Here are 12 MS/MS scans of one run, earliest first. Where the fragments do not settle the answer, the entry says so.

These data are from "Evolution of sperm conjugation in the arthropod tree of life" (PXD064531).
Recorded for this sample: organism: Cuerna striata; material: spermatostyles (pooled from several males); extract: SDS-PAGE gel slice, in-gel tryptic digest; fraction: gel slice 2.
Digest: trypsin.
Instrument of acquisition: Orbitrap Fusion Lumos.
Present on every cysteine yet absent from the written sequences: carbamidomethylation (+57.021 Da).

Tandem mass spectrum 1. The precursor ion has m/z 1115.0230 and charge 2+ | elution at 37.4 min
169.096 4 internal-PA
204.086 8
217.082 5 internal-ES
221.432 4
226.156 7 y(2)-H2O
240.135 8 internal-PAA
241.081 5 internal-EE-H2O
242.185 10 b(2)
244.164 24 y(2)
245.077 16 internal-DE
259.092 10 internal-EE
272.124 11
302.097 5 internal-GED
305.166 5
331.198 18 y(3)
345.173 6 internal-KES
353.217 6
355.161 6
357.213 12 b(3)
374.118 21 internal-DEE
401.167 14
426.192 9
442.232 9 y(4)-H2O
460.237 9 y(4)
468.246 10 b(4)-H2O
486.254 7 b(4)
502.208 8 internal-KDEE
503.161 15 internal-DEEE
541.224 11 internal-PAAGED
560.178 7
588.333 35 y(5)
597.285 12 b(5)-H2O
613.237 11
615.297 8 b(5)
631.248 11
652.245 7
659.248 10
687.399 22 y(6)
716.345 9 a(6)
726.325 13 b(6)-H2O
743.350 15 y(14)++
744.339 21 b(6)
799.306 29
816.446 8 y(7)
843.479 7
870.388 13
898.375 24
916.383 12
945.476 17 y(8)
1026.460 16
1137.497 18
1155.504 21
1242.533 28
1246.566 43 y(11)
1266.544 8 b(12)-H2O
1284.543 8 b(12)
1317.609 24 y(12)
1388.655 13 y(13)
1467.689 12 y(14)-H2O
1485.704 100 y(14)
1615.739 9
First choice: LKDEEEPAAGEDEEVKESPK - firm, 99%
Explained intensity: 67% | Cleavages seen: 15 of 19 | Residues whose order the peaks leave open: L1-K2, G10-D12, P19-K20

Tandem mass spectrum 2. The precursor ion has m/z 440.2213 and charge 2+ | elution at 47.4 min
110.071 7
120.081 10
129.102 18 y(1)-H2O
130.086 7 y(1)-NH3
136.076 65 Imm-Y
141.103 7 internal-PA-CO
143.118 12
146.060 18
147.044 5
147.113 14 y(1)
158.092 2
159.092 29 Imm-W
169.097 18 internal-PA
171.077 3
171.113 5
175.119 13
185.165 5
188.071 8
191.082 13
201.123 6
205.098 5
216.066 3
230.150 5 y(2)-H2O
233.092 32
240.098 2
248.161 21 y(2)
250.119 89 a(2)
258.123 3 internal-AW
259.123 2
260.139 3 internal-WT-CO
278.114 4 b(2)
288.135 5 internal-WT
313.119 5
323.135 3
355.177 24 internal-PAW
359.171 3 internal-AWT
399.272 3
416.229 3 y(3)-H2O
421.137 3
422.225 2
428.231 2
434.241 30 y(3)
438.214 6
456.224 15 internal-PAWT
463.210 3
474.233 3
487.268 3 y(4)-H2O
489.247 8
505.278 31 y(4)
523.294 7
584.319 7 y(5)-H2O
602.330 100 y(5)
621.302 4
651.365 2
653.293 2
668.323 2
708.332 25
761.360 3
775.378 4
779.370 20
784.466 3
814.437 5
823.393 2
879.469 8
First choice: NYPAWTK - firm, 99%
Explained intensity: 64% | Cleavages seen: 5 of 6 | Residues whose order the peaks leave open: N1-Y2

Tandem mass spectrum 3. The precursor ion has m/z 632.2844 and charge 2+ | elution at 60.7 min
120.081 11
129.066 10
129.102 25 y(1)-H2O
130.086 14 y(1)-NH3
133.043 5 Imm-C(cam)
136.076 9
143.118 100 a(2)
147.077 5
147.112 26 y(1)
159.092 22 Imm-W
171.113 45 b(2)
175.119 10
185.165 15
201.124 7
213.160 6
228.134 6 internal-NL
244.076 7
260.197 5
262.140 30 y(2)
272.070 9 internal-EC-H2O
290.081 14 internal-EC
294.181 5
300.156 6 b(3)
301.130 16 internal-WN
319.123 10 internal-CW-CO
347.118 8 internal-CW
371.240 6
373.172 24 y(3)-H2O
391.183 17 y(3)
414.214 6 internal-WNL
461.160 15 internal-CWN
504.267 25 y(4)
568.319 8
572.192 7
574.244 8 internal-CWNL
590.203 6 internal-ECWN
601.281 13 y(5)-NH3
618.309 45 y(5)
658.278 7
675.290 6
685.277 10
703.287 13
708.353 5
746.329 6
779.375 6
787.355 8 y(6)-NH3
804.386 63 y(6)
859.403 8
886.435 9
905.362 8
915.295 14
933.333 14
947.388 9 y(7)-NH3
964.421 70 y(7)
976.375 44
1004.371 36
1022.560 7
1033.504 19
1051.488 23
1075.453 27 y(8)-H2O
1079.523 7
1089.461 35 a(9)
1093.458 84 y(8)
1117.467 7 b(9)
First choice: AVECWNLEDK - good, 90%
Explained intensity: 69% | Cleavages seen: 8 of 9 | Residues whose order the peaks leave open: A1-V2

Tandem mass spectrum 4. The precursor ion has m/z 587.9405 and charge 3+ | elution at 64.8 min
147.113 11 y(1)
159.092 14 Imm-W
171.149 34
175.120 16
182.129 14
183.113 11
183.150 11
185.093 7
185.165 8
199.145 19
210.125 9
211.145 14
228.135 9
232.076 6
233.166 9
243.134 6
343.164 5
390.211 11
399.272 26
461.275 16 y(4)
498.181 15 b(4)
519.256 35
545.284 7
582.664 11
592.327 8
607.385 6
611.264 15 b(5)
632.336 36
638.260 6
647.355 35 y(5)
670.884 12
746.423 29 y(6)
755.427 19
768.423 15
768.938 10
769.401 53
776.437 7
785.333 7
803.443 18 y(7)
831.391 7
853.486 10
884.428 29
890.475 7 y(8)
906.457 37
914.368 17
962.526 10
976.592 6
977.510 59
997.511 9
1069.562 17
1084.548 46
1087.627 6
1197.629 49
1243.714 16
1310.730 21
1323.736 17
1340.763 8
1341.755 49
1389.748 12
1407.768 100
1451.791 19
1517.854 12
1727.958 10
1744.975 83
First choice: MNHDICTSGVWSNIK - good, 90%
Explained intensity: 13% | Cleavages seen: 8 of 14 | Residues whose order the peaks leave open: M1-D4, C6-T7, S12-I14
Probable co-eluting peptide: QVKPLLSLDHIESQR, 3+, precursor 588.33. Ions: 175.12 -> y(1) | 228.14 -> b(2) | 390.21 -> y(3) | 519.26 -> y(4) | 632.34 -> y(5) | 769.40 -> y(6) | 884.43 -> y(7) | 997.51 -> y(8) | 1084.55 -> y(9) | 1197.63 -> y(10) | 1407.77 -> y(12)

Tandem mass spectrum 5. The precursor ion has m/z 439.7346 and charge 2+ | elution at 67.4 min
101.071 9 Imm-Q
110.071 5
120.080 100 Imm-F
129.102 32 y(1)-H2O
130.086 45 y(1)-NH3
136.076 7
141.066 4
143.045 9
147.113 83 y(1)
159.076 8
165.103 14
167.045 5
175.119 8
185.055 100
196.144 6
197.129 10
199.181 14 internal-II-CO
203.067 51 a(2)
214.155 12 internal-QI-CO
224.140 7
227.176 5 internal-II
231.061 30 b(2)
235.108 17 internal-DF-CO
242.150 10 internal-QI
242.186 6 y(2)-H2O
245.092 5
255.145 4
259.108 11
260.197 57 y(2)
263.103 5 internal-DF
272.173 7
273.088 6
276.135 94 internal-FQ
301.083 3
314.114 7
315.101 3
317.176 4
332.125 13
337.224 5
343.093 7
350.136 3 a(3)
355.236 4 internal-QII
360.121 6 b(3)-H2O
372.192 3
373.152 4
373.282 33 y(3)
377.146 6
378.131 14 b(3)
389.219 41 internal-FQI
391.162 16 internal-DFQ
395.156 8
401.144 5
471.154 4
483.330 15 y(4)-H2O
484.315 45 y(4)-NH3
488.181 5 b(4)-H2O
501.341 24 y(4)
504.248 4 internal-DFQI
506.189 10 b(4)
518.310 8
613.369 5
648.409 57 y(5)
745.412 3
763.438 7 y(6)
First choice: DDFQIIK - firm, 99%
Explained intensity: 74% | Cleavages seen: 6 of 6 | Residues whose order the peaks leave open: none

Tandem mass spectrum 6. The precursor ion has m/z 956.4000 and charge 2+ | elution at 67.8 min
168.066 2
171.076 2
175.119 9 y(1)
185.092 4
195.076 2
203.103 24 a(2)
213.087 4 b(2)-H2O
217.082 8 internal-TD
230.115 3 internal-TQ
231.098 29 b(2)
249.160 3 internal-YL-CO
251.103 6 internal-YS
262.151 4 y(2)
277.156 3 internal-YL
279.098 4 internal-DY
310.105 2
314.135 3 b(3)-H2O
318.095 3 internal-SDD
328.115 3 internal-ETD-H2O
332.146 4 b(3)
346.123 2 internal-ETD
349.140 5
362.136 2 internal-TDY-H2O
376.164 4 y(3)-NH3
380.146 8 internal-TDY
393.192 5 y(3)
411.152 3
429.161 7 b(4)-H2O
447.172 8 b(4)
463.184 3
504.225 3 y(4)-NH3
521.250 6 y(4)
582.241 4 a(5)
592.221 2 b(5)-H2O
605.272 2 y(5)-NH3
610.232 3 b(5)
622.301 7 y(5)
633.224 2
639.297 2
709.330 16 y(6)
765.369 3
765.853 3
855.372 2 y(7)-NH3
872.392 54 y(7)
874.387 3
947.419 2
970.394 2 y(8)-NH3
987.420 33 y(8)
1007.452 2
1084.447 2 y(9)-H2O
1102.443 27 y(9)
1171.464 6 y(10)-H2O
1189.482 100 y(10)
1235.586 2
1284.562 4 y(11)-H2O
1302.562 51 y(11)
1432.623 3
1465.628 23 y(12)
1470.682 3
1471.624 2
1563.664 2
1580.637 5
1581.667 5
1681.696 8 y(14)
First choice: TETDYLSDDYSTQMSR - firm, 99%
Explained intensity: 89% | Cleavages seen: 14 of 15 | Residues whose order the peaks leave open: T1-E2

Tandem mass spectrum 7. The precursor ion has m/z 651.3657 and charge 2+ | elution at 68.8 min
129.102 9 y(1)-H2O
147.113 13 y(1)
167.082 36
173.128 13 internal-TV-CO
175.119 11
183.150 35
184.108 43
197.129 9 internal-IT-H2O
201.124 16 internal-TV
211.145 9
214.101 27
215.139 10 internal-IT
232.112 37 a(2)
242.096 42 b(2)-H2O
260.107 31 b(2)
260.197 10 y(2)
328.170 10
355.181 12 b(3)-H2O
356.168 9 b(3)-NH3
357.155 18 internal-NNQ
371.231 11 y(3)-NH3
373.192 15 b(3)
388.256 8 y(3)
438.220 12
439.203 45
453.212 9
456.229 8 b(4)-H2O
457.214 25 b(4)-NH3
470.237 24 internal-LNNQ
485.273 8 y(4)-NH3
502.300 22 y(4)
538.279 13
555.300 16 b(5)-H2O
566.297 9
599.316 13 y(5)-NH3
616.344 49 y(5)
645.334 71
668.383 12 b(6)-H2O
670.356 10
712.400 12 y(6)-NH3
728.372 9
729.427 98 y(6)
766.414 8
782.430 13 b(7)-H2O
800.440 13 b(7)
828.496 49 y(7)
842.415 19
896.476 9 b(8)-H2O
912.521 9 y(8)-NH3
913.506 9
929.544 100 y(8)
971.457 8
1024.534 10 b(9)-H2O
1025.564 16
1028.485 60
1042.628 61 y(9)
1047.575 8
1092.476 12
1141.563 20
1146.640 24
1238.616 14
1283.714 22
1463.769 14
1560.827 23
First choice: QMITVLNNQIK - firm, 99%
Explained intensity: 57% | Cleavages seen: 9 of 10 | Residues whose order the peaks leave open: Q1-M2

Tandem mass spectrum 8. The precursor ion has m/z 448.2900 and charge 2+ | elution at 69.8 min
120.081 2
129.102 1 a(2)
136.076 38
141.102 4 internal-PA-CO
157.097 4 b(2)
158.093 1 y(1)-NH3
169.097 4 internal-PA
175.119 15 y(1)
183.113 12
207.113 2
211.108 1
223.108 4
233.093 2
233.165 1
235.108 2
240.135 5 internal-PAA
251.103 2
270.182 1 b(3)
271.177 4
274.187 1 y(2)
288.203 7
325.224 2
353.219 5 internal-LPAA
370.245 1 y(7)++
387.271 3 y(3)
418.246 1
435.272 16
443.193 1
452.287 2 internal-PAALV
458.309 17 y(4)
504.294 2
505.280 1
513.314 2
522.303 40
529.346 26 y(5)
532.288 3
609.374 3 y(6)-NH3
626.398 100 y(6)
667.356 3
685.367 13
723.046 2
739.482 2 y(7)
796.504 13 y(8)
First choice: VGLPAALVR - firm, 99%
Explained intensity: 56% | Cleavages seen: 8 of 8 | Residues whose order the peaks leave open: none

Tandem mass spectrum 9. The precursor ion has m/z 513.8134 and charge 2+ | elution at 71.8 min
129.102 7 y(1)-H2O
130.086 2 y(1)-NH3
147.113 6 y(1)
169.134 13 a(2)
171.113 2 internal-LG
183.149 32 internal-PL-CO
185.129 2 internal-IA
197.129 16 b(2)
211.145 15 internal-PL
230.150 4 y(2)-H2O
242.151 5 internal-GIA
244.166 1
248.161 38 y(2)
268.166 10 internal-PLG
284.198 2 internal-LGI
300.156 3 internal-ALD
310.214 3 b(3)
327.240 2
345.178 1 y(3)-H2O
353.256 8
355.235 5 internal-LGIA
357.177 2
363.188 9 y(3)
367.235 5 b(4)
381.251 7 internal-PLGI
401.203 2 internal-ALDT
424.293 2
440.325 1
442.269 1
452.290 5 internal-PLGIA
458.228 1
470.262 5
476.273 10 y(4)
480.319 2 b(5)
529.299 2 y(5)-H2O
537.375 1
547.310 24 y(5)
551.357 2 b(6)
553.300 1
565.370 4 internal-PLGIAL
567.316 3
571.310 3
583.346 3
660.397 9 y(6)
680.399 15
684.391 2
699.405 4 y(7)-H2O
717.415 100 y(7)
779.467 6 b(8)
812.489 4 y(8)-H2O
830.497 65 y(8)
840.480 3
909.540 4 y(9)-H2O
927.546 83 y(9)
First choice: VPLGIALDTK - firm, 99%
Explained intensity: 90% | Cleavages seen: 9 of 9 | Residues whose order the peaks leave open: none

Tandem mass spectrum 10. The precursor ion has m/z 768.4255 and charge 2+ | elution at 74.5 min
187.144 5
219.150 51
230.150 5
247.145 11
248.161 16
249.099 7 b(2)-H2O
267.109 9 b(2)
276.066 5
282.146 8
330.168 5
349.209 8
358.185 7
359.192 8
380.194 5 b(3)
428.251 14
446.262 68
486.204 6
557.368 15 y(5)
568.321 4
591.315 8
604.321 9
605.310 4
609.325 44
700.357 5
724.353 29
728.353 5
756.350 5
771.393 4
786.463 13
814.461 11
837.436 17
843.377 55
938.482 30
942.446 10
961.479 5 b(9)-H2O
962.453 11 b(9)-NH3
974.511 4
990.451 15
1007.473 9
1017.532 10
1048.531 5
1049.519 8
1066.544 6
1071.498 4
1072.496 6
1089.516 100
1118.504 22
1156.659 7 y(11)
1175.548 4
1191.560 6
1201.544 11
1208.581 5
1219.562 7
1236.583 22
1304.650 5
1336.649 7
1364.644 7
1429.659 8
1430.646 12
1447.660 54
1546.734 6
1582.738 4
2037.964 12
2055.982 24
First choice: EHITNVDGIPLSLK - tentative, 60%

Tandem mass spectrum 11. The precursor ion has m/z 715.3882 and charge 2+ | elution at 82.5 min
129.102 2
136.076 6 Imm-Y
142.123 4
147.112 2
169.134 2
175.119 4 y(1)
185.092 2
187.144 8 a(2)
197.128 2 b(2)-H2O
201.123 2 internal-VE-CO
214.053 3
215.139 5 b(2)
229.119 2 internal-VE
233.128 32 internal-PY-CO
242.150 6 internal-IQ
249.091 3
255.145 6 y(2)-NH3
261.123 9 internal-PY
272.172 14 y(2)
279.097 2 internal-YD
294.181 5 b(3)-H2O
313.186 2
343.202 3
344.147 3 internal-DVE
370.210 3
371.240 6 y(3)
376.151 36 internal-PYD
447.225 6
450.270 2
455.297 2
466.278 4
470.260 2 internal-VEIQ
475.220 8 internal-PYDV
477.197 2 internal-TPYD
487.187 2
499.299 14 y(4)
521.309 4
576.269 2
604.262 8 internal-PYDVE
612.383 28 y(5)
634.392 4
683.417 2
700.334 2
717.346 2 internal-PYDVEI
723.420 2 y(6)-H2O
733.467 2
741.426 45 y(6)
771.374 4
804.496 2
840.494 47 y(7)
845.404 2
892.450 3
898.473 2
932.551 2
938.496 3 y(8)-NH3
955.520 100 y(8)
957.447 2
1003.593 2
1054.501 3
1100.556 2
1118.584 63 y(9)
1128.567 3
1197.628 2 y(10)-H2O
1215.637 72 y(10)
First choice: LTPYDVEIQVPR - firm, 99%
Explained intensity: 87% | Cleavages seen: 10 of 11 | Residues whose order the peaks leave open: L1-T2
Probable co-eluting peptide: TM(+15.99)MYQHADM(+15.99)AGAAVIAGVFK, 3+, precursor 715.34. Ions: 147.11 -> y(1) | 249.09 -> b(2) | 450.27 -> y(4) | 521.31 -> y(5) | 634.39 -> y(6) | 804.50 -> y(8) | 932.55 -> y(10) | 1003.59 -> y(11)

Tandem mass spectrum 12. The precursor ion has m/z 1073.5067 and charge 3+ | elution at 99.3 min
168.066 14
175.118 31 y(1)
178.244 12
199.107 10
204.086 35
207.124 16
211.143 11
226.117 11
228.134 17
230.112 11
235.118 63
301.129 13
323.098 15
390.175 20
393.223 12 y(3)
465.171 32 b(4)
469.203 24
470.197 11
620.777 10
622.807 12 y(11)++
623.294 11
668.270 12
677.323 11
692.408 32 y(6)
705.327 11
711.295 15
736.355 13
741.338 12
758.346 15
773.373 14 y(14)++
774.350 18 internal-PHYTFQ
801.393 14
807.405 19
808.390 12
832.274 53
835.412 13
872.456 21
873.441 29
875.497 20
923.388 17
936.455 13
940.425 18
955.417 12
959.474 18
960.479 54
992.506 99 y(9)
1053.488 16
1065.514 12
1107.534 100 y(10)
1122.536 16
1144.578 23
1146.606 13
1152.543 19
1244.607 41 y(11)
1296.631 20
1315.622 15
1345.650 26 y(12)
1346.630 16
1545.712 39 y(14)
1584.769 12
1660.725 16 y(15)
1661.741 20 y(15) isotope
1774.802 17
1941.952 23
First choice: DDPHYTFQTINLLDAETHDGQDVTVFAR - good, 90%
Explained intensity: 35% | Cleavages seen: 10 of 27 | Residues whose order the peaks leave open: D1-H4, Y5-L13, A15-E16, G20-D22, V23-V25, F26-A27